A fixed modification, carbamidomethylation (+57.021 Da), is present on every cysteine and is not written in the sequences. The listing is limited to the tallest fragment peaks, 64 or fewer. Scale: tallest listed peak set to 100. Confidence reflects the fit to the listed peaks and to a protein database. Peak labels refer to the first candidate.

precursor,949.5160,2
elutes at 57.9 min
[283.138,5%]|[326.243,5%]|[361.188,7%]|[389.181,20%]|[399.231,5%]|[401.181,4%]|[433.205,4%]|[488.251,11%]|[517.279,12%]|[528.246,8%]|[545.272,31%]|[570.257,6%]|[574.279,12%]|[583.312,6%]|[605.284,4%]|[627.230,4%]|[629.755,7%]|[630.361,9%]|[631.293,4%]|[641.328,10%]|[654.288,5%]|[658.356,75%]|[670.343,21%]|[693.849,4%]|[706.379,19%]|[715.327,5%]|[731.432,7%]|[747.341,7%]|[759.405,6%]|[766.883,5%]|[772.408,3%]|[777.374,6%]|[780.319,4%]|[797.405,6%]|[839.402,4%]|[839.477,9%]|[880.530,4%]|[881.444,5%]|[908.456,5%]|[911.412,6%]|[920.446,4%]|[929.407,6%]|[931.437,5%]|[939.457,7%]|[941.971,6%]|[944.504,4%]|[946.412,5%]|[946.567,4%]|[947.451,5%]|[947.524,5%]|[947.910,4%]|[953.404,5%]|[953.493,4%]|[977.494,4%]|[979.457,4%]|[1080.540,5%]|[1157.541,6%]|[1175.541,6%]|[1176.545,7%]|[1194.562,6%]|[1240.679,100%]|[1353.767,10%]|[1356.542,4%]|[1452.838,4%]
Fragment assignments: 731.432 (y6) | 1240.679 (y11) | 1353.767 (y12) | 1452.838 (y13) | 839.477 (y15^2) | 545.272 (b5) | 658.356 (b6) | 528.246 (b5-NH3) | 641.328 (b6-NH3) | 517.279 (a5) | 630.361 (a6) | 283.138 (internal-GPQ)
Peptide call: YGPQVIPISPDQIETLK
Assignment confidence: 0.90
Modified residues: none
Mass error: -1.2 ppm
Share of listed intensity explained: 47%
Cleavages seen: 5 of 16
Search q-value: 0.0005

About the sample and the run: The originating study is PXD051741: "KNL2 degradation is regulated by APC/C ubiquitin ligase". The sample was sourced from Arabidopsis thaliana. Conditions of this sample: extract: IgG bead affinity purification, in-gel tryptic digest. The digest was prepared with trypsin. MS/MS acquired on maXis.